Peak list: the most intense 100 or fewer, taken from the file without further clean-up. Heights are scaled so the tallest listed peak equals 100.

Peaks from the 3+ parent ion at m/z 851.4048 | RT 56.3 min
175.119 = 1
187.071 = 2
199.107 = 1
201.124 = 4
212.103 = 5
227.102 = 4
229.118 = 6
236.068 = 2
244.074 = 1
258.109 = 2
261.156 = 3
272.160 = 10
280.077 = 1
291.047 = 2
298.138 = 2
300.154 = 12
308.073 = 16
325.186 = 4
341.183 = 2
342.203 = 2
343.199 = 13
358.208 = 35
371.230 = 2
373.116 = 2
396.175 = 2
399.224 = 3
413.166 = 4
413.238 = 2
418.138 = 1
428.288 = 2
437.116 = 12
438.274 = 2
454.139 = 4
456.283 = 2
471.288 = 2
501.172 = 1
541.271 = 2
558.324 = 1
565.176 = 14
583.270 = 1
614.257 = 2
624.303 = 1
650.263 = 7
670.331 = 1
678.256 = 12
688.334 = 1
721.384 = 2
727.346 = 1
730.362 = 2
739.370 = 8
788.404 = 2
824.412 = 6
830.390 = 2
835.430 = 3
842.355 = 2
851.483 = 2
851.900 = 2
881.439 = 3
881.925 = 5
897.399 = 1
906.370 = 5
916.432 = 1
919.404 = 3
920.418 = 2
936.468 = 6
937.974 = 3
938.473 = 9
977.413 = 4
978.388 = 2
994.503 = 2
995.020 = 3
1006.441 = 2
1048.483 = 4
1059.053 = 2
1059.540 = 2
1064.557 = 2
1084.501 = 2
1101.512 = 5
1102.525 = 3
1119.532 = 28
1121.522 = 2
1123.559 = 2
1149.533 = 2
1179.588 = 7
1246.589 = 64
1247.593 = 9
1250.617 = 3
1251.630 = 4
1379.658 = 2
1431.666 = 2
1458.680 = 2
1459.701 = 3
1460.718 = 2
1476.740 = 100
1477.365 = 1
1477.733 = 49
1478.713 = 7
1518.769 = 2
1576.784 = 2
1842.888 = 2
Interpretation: M(ox)C(cam)EQILDAVPEADKTNYSLPNK
ID confidence: very high, 99%
Modified residues: oxidation on M1 and carbamidomethylation on C2
Formula: C108H174N28O39S2
Theoretical neutral mass: 2551.1934 Da
Precursor error: -0.3 ppm
Explained intensity: 61%
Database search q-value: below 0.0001
From protein: Uricase (SMACR_02127, A0A8S8ZWE1)
Organism: Sordaria macrospora
Precursor neutral mass: 2551.193 Da
Peak identities:
261.16	y2
358.21	y3
471.29	y4
558.32	y5
721.38	y6
835.43	y7
936.47	y8
1064.56	y9
1179.59	y10
1250.62	y11
1379.66	y12
1476.74	y13
788.40	y14++
881.44	y16++
937.97	y17++
994.50	y18++
308.07	b2
437.12	b3
565.18	b4
678.26	b5
906.37	b7
977.41	b8
916.43	b16++
341.18	y3-NH3
1459.70	y13-NH3
730.36	y13-NH3++
244.07	b2-CH4SO
373.12	b3-CH4SO
501.17	b4-CH4SO
614.26	b5-CH4SO
727.35	b6-CH4SO
280.08	a2
650.26	a5
187.07	int. DA
199.11	int. PE-CO
201.12	int. SL
212.10	int. PN
227.10	int. PE
229.12	int. LD
258.11	int. EQ
298.14	int. PEA
300.15	int. LDA
325.19	int. LPN
342.20	int. ILD
399.22	int. LDAV
413.17	int. PEAD
413.24	int. ILDA
418.14	int. C(cam)EQ
1251.63	y11 13C
1477.73	y13 13C

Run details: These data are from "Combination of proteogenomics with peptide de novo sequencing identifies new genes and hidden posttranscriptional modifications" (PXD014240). Species: Sordaria macrospora. Recorded for this sample: strain: R19027 (wild type); genotype: wild type; genome: PRJNA391581; material: mycelium; time: 7 days; medium: BMM liquid medium; method: trypsin digestion, pH 8. Proteolytic enzyme: trypsin.